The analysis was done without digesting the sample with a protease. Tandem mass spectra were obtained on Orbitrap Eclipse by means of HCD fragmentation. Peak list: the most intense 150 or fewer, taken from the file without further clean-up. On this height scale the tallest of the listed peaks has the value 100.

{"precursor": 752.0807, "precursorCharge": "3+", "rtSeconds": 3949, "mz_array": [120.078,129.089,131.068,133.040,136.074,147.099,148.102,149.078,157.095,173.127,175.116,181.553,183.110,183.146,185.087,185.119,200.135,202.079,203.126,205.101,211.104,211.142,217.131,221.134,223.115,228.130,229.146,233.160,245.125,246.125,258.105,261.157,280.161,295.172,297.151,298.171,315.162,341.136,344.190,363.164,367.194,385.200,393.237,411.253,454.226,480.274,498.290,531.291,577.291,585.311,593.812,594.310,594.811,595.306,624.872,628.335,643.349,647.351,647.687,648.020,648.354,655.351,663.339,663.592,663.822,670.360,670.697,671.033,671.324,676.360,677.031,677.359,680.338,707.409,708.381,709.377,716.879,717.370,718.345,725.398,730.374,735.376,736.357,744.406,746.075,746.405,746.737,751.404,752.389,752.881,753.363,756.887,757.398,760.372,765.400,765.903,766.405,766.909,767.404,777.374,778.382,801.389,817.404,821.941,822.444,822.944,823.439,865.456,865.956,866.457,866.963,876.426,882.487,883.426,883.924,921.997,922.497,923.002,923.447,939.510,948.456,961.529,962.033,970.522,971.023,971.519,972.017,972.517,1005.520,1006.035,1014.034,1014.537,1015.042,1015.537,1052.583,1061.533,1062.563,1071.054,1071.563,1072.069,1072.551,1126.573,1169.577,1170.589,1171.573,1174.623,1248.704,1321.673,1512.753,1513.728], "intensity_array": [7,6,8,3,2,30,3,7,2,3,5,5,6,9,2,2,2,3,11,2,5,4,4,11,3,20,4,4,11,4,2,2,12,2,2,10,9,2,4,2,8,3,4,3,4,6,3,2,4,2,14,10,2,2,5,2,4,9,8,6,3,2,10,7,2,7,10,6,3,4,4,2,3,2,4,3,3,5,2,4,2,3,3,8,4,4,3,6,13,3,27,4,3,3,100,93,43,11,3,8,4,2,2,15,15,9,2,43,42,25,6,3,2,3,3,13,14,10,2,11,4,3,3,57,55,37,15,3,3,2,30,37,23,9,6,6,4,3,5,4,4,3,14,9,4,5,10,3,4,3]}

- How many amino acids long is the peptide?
  21 residues long.

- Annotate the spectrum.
  175.116 is y1 +R; 777.374 is y7; 593.812 is y11 2+; 643.349 is y12 2+ +V; 716.879 is y13 2+ +F; 765.400 is y14 2+ +P; 821.941 is y15 2+ +L; 865.456 is y16 2+ +S; 921.997 is y17 2+ +L; 970.522 is y18 2+ +P; 647.351 is y18 3+; 1014.034 is y19 2+ +S; 676.360 is y19 3+; 1071.054 is y20 2+ +N; 228.130 is b2 +LN; 315.162 is b3 +S; 725.398 is b7; 1169.577 is y11-NH3; 1512.753 is y14-NH3; 756.887 is y14-NH3 2+; 961.529 is y18-H2O 2+; 1005.520 is y19-NH3 2+; 211.104 is b2-NH3; 297.151 is b3-H2O; 595.306 is b6-NH3; 708.381 is b7-NH3; 200.135 is a2; 157.095 is internal SP-CO; 183.146 is internal PL-CO; 185.087 is internal SP; 202.079 is internal NS; 211.142 is internal PL; 217.131 is internal PF-CO; 245.125 is internal PF; 280.161 is internal SPL-H2O; 298.171 is internal SPL; 344.190 is internal PFV; 385.200 is internal SPLS; 411.253 is internal PLSL; 120.078 is imm. F; 594.310 is y11 2+ iso1; 594.811 is y11 2+ iso2; 647.687 is y18 3+ iso1; 648.020 is y18 3+ iso2; 648.354 is y18 3+ iso3; 765.903 is y14 2+ iso1; 766.405 is y14 2+ iso2; 766.909 is y14 2+ iso3; 778.382 is y7 iso1; 822.444 is y15 2+ iso1; 822.944 is y15 2+ iso2; 823.439 is y15 2+ iso3; 865.956 is y16 2+ iso1; 866.457 is y16 2+ iso2; 866.963 is y16 2+ iso3; 922.497 is y17 2+ iso1; 923.002 is y17 2+ iso2; 962.033 is y18-H2O 2+ iso1; 971.023 is y18 2+ iso1; 971.519 is y18 2+ iso2; 972.017 is y18 2+ iso3; 1014.537 is y19 2+ iso1; 1015.042 is y19 2+ iso2; 1015.537 is y19 2+ iso3; 1071.563 is y20 2+ iso1; 1072.069 is y20 2+ iso2; 1170.589 is y11-NH3 iso1

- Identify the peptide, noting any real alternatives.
  1) LNSPLSLPFVPGRVPPSSFSR (0.99)